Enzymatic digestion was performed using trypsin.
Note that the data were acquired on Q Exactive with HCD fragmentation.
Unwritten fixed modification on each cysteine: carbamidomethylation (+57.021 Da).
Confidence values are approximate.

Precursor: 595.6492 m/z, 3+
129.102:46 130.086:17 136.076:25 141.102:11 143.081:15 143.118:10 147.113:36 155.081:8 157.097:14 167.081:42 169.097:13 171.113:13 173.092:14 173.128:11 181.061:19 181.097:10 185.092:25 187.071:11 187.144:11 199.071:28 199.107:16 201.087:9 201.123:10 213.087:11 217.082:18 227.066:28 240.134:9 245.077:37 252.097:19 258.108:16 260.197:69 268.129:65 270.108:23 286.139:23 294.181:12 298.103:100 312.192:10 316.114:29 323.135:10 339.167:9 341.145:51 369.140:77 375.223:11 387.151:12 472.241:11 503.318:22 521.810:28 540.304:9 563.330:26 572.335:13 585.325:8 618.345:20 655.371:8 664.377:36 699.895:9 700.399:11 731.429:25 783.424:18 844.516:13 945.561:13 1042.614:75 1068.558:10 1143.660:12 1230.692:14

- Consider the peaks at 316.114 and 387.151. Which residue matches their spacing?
  Spacing 71.037 -> alanine (A), residue mass 71.037.

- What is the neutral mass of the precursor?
  1783.926 Da = 3 × (m/z − 1.00728).

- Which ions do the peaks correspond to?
  y1+ = 147.113; y2+ = 260.197; y3+ = 375.223; y4+ = 503.318; y5+ = 618.345; y6+ = 731.429; y7+ = 844.516; y8+ = 945.561; y9+ = 1042.614; y9++ = 521.810; y10+ = 1143.660; y10++ = 572.335; y11+ = 1230.692; y12++ = 664.377; y13++ = 699.895; b2+ = 245.077; b3+ = 316.114; b4+ = 387.151; y1-H2O+ = 129.102; y1-NH3+ = 130.086; y10-H2O++ = 563.330; y12-H2O++ = 655.371; b2-H2O+ = 227.066; b3-H2O+ = 298.103; b4-H2O+ = 369.140; a2+ = 217.082; int. AP-CO = 141.102; int. AA = 143.081; int. PS-CO = 157.097; int. PS-H2O = 167.081; int. AP = 169.097; int. TP-CO = 171.113; int. TP-H2O = 181.097; int. PS = 185.092; int. DA = 187.071; int. TP = 199.107; int. AAP = 240.134; int. DAA = 258.108; int. PST-H2O = 268.129; int. PST = 286.139; int. PTI-H2O = 294.181; int. PTI = 312.192; int. IDKD = 472.241; int. PTIID = 540.304; y13++ isotope = 700.399

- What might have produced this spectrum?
  EDAAAPSTPTIIDKDLK (almost certain)

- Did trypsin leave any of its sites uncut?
  1 skipped, after K14.

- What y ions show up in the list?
  y1, y2, y3, y4, y5, y6, y7, y8, y9, y10, y11, y12 and y13.